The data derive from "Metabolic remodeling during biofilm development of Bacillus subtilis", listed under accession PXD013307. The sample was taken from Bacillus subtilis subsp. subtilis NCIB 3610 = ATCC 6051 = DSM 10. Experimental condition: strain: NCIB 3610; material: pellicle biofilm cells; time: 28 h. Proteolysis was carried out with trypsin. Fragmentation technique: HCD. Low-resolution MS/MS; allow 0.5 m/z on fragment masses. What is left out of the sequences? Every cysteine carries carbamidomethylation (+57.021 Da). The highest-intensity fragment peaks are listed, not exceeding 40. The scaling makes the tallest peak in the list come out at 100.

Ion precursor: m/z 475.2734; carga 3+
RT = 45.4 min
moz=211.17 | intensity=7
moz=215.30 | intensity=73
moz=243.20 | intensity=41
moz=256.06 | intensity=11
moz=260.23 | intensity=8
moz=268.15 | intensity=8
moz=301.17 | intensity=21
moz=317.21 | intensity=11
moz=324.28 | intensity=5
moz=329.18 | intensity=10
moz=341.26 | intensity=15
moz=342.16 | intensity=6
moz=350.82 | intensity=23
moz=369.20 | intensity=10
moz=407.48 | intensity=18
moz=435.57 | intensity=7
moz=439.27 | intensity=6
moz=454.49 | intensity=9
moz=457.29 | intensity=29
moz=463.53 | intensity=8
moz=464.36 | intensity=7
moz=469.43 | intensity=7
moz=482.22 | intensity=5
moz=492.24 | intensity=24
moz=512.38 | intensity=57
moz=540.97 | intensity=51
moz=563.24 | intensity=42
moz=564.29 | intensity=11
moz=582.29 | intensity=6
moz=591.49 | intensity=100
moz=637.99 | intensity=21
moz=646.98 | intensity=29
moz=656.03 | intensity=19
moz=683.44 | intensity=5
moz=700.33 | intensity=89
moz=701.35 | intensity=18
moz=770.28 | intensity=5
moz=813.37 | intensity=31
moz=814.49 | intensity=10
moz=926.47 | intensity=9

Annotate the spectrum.
591.49: y(11)(2+), 700.33: y(6), 512.38: y(9)(2+), 540.97: y(10)(2+), 563.24: y(5), 243.20: b(2), 813.37: y(7), 646.98: y(12)-18(2+), 492.24: y(4), 350.82: y(6)(2+), 656.03: y(12)(2+), 701.35: y(6) isotope, 407.48: y(7)(2+), 564.29: y(5) isotope, 814.49: y(7) isotope, 926.47: y(8), 469.43: precursor-18(3+), 582.29: y(11)-18(2+)

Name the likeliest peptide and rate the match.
{"LETGPLLHAGLFR": "99%"}

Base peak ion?
Ion: y(11)(2+). m/z: 591.49. Corresponds to the last 11 residues (TGPLLHAGLFR), charge 2+.

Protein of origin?
Plipastatin synthase subunit B (ppsB, P39846), residues 2199 to 2211.

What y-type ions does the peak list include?
y4, y5, y6, y7, y8, y9, y10, y11 and y12.